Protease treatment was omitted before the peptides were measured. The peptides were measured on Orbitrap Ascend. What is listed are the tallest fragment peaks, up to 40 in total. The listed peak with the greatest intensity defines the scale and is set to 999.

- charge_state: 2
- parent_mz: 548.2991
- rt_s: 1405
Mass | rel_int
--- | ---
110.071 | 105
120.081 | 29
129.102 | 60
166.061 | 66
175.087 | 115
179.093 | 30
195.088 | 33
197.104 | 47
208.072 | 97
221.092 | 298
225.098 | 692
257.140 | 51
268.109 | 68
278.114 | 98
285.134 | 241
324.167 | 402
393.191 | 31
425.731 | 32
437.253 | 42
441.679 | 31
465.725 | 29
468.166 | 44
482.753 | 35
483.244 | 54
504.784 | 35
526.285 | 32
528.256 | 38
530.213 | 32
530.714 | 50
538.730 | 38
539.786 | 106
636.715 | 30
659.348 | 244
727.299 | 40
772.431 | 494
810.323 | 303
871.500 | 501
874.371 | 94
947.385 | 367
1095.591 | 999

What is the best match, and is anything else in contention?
{"SHVIGKGGNNI": "99%"}

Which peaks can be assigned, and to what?
y7+ 659.348
y8+ 772.431
y9+ 871.500
y10++ 504.784
b2+ 225.098
b3+ 324.167
b4+ 437.253
b9++ 425.731
b10++ 482.753
a2+ 197.104
precursor-NH3++ 539.786
precursor+ 1095.591
immonium H 110.071

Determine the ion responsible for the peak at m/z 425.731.
m/z 425.731 is labelled b9++, which refers to the first 9 residues (SHVIGKGGN), charge 2+.

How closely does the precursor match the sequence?
Error +0.4 ppm vs. calculated m/z 548.2989.

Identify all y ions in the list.
y7, y8, y9 and y10.